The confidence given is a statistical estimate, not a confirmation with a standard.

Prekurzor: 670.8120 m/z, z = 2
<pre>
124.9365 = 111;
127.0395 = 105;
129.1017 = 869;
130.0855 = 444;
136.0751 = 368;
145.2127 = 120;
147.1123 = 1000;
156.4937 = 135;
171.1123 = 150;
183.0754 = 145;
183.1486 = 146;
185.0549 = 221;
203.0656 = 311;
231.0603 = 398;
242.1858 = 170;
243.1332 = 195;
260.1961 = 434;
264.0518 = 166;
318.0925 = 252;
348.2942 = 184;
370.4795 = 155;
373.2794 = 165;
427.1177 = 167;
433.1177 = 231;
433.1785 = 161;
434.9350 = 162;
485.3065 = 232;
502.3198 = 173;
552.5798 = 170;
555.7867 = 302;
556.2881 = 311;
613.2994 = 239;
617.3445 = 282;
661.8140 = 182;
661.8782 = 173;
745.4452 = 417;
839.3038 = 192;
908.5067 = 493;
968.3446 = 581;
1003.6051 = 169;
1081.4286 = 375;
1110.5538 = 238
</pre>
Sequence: DDSDYKDELLK [0.99]
Mods: none | Chemical formula: C57H89N13O24 | Error: -3.6 ppm | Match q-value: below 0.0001 | Observed mass: 1339.609 Da
Assignments:
129.1017: y1-18
130.0855: y1-17
136.0751: imm. Y
147.1123: y1
203.0656: a2
231.0603: b2
242.1858: y2-18
243.1332: EL internal
260.1961: y2
318.0925: b3
373.2794: y3
433.1177: b4
502.3198: y4
555.7867: y9^2+
556.2881: y9^2+ iso1
613.2994: y10^2+
617.3445: y5
745.4452: y6
839.3038: b7
908.5067: y7
968.3446: b8
1081.4286: b9
1110.5538: y9

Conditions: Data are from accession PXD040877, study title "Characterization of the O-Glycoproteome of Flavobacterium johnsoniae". Sample from Flavobacterium johnsoniae UW101. Digestion protease: trypsin. Which instrument? Orbitrap Fusion Lumos.